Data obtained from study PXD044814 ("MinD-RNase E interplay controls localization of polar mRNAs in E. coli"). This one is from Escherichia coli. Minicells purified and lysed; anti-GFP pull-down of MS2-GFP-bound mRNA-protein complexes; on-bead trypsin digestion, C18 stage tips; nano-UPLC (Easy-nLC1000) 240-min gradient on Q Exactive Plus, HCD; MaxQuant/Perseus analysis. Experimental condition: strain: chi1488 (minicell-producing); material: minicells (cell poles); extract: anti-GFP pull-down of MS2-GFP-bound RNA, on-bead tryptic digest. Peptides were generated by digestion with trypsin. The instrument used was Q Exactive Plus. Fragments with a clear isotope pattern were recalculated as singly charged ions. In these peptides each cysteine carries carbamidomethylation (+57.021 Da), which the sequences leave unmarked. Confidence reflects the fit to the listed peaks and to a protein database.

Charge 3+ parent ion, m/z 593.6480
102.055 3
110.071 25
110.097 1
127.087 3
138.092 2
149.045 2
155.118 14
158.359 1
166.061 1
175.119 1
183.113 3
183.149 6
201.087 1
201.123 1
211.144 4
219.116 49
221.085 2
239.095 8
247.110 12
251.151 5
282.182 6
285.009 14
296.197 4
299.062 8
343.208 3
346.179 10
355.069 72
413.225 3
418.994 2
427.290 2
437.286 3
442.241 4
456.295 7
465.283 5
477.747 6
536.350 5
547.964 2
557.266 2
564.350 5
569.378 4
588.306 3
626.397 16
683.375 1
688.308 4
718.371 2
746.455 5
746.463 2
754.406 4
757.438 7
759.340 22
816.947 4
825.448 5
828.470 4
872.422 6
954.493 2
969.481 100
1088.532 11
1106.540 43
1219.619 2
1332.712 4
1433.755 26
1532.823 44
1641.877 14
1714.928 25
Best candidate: M[Oxidation]VVTLIHPIAMDD[Dehydrated]GLR
Estimated probability: 70%
Lower-ranked matches: M[Oxidation]VVTLIHPIAMD[Dehydrated]DGLR (15%)
Too few site-determining ions to place the modification firmly.
Neutral mass: 1777.922 Da
Fragment assignments (top candidate):
- y1, 175.12
- y4, 442.24
- y5, 557.27
- y6, 688.31
- y7, 759.34
- y8, 872.42
- y9, 969.48
- y10, 1106.54
- y11, 1219.62
- y12, 1332.71
- y13, 1433.76
- y14, 1532.82
- b2, 247.11
- b3, 346.18
- y10-H2O, 1088.53
- b2-CH4SO, 183.11
- b3-CH4SO, 282.18
- b7-CH4SO, 746.46
- a2, 219.12
- int. PI-CO, 183.15
- int. VT, 201.12
- int. PI, 211.14
- int. IH, 251.15
- int. VTLI, 427.29
- int. TLIH, 465.28
- immonium H, 110.07